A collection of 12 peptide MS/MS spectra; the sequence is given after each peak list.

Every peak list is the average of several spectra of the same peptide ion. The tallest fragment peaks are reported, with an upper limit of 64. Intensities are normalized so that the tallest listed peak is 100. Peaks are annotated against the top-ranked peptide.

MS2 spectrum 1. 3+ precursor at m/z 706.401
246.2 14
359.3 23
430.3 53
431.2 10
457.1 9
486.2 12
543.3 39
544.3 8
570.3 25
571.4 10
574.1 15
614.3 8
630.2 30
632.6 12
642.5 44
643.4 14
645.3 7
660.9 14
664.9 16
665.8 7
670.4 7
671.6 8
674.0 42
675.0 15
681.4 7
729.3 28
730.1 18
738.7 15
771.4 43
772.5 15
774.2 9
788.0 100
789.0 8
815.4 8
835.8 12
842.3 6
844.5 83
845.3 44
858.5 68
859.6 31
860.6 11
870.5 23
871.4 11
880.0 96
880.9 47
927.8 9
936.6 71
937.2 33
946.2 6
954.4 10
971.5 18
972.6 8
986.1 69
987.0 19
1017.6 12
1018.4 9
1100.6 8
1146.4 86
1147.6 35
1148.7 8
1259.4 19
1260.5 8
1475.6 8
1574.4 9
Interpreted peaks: {"y2": 246.2, "y3": 359.3, "y4": 430.3, "y5": 543.3, "y6": 642.5, "y7": 771.4, "y8": 858.5, "y9": 971.5, "y9++": 486.2, "y10": 1100.6, "y15++": 774.2, "b4": 457.1, "b5": 570.3, "b9": 870.5, "b10": 1017.6, "b11": 1146.4, "b11++": 574.1, "b12": 1259.4, "b12++": 630.2, "b13++": 674.0, "b14": 1475.6, "b14++": 738.7, "b15++": 788.0, "b16++": 844.5, "b17++": 880.0, "b18++": 936.6, "b19++": 986.1, "b7-NH3": 681.4, "b13-H2O++": 664.9, "b14-H2O++": 729.3, "a7": 670.4, "a9": 842.3, "y18++ or y9-NH3": 954.4, "y4 M+1": 431.2, "y5 M+1": 544.3, "b5 M+1": 571.4, "y6 M+1": 643.4, "y7 M+1": 772.5, "y8 M+1": 859.6, "b9 M+1": 871.4, "y9 M+1": 972.6, "b10 M+1": 1018.4, "b11 M+1": 1147.6, "b12 M+1": 1260.5}
Candidate sequences:
#1 LPVFIGADGFELSEVIAIVK (confident)

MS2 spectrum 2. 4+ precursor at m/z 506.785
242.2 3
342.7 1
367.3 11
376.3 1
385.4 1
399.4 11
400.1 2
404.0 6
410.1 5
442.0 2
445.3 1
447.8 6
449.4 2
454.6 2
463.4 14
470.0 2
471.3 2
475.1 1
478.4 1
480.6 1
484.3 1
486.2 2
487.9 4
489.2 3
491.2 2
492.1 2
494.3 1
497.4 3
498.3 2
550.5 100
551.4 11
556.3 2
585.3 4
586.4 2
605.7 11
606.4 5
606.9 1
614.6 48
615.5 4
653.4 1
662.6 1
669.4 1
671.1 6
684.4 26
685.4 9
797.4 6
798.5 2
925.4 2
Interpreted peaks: {"y11++": 550.5, "y11+++": 367.3, "y12++": 614.6, "y13++": 671.1, "b2": 242.2, "b5": 585.3, "b6": 684.4, "b7": 797.4, "b7++": 399.4, "b8": 925.4, "b8++": 463.4, "y12-H2O++ or y12-NH3++": 605.7, "b6 M+1": 685.4, "b7 M+1": 798.5}
Candidate sequences:
#1 KIDIDVLQPLASFGATAHK (confident)

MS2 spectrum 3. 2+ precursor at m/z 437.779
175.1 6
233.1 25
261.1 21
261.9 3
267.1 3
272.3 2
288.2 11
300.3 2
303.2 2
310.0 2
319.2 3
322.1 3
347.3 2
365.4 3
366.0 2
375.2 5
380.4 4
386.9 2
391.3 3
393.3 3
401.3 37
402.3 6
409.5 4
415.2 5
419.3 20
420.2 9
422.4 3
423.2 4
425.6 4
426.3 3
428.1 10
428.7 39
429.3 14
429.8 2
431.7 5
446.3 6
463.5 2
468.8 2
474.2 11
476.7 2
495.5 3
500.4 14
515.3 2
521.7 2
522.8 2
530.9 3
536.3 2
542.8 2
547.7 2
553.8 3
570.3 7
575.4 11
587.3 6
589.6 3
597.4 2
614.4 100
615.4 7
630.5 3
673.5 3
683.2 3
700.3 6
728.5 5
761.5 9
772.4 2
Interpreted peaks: {"y1": 175.1, "y2": 288.2, "y3": 401.3, "y4": 500.4, "y5": 614.4, "y6": 761.5, "b2": 261.1, "b3": 375.2, "b4": 474.2, "b5": 587.3, "y5-NH3": 597.4, "b5-NH3": 570.3, "a2": 233.1, "a3": 347.3, "precursor-H2O++": 428.7, "y3 M+1": 402.3, "y5 M+1": 615.4}
Candidate sequences:
#1 LFNVLIR (confident)

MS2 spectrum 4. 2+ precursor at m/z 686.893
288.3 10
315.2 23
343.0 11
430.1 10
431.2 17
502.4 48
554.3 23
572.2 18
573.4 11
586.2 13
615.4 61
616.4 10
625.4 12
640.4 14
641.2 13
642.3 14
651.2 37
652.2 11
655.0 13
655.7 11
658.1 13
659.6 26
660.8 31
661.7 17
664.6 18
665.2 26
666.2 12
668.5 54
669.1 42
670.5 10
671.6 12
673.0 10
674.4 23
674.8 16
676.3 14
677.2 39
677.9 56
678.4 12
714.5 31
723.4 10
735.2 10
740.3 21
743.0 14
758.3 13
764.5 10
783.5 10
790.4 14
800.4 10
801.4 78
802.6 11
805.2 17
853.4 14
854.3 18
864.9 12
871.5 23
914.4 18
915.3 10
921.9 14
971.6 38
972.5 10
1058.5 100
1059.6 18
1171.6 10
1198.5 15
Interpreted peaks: {"y2": 288.3, "y4": 502.4, "y5": 615.4, "y6": 714.5, "y7": 801.4, "y8": 914.4, "y9": 971.6, "y10": 1058.5, "y11": 1171.6, "b3": 315.2, "b6": 572.2, "b8": 758.3, "b9": 871.5, "b12": 1198.5, "y7-H2O": 783.5, "b6-H2O": 554.3, "b7-NH3": 642.3, "b9-H2O": 853.4, "a5": 431.2, "precursor-H2O++": 677.9, "y5 M+1": 616.4, "y7 M+1": 802.6, "y8 M+1": 915.3, "y9 M+1": 972.5, "y10 M+1": 1059.6}
Candidate sequences:
#1 NSISGLSVIDVLR (confident)

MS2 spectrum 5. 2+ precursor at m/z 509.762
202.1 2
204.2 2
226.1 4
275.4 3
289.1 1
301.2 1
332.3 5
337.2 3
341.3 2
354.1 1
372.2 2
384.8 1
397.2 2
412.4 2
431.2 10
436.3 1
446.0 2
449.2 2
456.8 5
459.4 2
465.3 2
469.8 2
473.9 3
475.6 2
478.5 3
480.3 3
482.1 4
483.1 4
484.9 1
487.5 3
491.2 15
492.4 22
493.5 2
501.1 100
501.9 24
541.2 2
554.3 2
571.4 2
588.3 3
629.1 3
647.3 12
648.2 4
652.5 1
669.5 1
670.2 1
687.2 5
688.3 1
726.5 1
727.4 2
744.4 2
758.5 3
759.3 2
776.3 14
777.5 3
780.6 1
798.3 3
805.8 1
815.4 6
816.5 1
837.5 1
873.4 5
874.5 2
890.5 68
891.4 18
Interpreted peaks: {"y4": 332.3, "y7": 647.3, "y8": 776.3, "y9": 890.5, "b5": 588.3, "b6": 687.2, "b8": 815.4, "y8-H2O": 758.5, "y9-NH3": 873.4, "b2-NH3": 226.1, "b8-NH3": 798.3, "y5 or a4": 431.2, "precursor-H2O++": 501.1, "y7 M+1": 648.2, "b6 M+1": 688.3, "b8 M+1": 816.5, "y9-NH3 M+1": 874.5, "y9 M+1": 891.4}
Candidate sequences:
#1 KNESEVGAGK (confident)

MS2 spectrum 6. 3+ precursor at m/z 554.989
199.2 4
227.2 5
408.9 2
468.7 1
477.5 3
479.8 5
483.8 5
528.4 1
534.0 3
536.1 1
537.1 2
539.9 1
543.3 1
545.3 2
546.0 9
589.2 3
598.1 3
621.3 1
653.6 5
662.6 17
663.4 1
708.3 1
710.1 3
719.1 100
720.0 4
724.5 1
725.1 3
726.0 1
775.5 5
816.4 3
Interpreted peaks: {"y8": 816.4, "y10++": 534.0, "y12++": 662.6, "y14++": 775.5, "b2": 227.2, "y13++ or y7": 719.1}
Candidate sequences:
#1 LLIEQLHPTSGIVSR (confident)

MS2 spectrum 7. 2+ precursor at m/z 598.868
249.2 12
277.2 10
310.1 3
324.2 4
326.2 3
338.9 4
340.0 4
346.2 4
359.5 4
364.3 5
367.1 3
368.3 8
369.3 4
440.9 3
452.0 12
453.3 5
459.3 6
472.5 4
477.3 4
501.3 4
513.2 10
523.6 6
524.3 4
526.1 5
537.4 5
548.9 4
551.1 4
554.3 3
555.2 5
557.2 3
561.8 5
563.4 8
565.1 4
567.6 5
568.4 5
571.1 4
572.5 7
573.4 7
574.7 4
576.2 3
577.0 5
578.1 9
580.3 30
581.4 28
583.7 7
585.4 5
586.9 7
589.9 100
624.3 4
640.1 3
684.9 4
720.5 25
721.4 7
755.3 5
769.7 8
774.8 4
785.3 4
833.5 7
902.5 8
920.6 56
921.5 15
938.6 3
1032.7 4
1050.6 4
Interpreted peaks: {"y4": 472.5, "y6": 720.5, "y7": 833.5, "y8": 920.6, "b2": 277.2, "b3": 364.3, "b4": 477.3, "b5": 624.3, "b9": 1050.6, "y8-H2O": 902.5, "y8-H2O++": 452.0, "b3-H2O": 346.2, "b4-H2O": 459.3, "b9-H2O": 1032.7, "a2": 249.2, "precursor-H2O++": 589.9, "y6 M+1": 721.4, "y8 M+1": 921.5}
Candidate sequences:
#1 LYSLFTLLVK (confident)

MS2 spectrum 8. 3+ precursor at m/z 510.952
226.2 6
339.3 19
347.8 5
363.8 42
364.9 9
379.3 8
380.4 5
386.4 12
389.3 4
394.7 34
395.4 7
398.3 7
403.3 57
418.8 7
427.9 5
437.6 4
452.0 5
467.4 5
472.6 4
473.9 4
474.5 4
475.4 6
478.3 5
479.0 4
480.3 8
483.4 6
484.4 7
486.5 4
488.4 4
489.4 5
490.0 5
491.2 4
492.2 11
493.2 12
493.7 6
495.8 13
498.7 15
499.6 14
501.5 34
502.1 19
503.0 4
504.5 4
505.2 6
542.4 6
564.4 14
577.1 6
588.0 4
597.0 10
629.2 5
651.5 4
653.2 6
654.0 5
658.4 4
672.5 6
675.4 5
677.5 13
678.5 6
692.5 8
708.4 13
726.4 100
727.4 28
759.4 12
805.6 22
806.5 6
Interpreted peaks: {"y3": 379.3, "y4": 542.4, "y6": 726.4, "y6++": 363.8, "y7++": 427.9, "y8++": 484.4, "y10++": 597.0, "b2": 226.2, "b5": 564.4, "b6": 677.5, "b7": 805.6, "b7++": 403.3, "y6-H2O": 708.4, "b3 or b6++": 339.3, "b6 M+1": 678.5, "y6 M+1": 727.4, "b7 M+1": 806.5}
Candidate sequences:
#1 KPLPQIQPSYGFR (confident)

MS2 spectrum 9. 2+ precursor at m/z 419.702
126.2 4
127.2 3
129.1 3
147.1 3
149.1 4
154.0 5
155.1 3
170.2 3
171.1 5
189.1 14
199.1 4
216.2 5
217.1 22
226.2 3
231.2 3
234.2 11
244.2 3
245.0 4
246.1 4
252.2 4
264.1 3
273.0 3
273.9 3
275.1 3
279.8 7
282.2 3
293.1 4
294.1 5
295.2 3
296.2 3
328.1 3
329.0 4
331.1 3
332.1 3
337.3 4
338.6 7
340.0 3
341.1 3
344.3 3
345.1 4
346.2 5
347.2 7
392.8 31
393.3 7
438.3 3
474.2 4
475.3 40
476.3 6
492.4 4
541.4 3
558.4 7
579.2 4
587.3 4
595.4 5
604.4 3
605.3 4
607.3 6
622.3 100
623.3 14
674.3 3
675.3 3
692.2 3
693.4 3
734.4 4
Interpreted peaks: {"y1": 147.1, "y2": 234.2, "y3": 347.2, "y5": 475.3, "y6": 622.3, "b2": 217.1, "y1-H2O": 129.1, "y7-NH3": 734.4, "b2-H2O": 199.1, "b3-H2O": 346.2, "b5-H2O": 474.2, "b6-H2O": 587.3, "b7-H2O": 674.3, "a2": 189.1, "y5 M+1": 476.3, "y6 M+1": 623.3}
Candidate sequences:
#1 SEM(+15.99)GALSK (confident)

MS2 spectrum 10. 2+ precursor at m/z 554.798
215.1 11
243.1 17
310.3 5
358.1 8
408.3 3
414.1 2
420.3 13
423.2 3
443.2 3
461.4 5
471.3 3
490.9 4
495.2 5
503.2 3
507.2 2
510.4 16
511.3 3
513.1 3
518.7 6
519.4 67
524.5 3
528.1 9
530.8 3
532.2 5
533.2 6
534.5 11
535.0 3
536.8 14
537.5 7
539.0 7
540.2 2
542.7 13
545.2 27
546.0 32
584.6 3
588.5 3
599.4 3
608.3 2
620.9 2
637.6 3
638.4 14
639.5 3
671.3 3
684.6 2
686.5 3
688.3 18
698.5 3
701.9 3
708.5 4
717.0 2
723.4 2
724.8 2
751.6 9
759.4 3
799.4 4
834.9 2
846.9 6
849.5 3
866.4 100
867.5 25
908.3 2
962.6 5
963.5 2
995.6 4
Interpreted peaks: {"y2": 310.3, "y3": 423.2, "y4": 510.4, "y5": 638.4, "y6": 751.6, "y7": 866.4, "y8": 995.6, "b2": 243.1, "b3": 358.1, "b4": 471.3, "b5": 599.4, "b6": 686.5, "b7": 799.4, "b8": 962.6, "y7-NH3": 849.5, "a2": 215.1, "precursor-H2O++": 546.0, "y4 M+1": 511.3, "y5 M+1": 639.5, "y7 M+1": 867.5, "b8 M+1": 963.5}
Candidate sequences:
#1 LEDLQSLYK (confident)

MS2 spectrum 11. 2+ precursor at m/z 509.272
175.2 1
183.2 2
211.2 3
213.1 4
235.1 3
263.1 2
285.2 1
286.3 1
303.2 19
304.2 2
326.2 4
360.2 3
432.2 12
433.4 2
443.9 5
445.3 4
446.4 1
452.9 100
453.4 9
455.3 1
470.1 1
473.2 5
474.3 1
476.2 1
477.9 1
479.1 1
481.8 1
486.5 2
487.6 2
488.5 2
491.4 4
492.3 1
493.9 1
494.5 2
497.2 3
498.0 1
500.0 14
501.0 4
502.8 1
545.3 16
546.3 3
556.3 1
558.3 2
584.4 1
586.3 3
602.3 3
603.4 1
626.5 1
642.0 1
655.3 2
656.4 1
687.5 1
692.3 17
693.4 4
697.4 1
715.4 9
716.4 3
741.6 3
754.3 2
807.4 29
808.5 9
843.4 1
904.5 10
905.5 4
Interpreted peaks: {"y2": 303.2, "y3": 432.2, "y4": 545.3, "y5": 692.3, "y6": 807.4, "y7": 904.5, "y7++": 452.9, "b2": 211.2, "b3": 326.2, "b4": 473.2, "b5": 586.3, "b6": 715.4, "a4": 445.3, "precursor-H2O++": 500.0, "y3 M+1": 433.4, "b4 M+1": 474.3, "y4 M+1": 546.3, "y5 M+1": 693.4, "b6 M+1": 716.4, "y6 M+1": 808.5, "y7 M+1": 905.5}
Candidate sequences:
#1 LPDFLEQR (confident)

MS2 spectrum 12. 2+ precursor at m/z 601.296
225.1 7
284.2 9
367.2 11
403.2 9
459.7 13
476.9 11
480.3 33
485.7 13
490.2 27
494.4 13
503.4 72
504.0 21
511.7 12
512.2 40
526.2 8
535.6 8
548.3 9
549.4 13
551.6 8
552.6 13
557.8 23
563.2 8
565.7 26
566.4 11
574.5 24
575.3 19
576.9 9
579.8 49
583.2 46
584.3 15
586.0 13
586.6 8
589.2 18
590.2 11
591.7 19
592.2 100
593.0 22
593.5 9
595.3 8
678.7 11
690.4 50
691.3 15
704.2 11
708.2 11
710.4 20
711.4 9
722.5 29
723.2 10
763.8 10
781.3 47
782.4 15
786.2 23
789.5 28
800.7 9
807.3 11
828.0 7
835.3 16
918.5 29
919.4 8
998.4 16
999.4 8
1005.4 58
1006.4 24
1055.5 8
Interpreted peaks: {"y3": 367.2, "y4": 480.3, "y5": 595.3, "y6": 710.4, "y7": 781.3, "y8": 918.5, "y8++": 459.7, "y9": 1005.4, "y9++": 503.4, "b3": 284.2, "b7": 722.5, "b8": 835.3, "b9": 998.4, "b10": 1055.5, "b4-H2O": 403.2, "b6-H2O": 589.2, "precursor-H2O++": 592.2, "y6 M+1": 711.4, "y7 M+1": 782.4, "y8 M+1": 919.4, "b9 M+1": 999.4, "y9 M+1": 1006.4}
Candidate sequences:
#1 PVSHADDLYGK (confident)

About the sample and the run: Biological source: Schizosaccharomyces pombe. Fragmentation type: CID. Expect fragment mass errors of up to 0.5 m/z.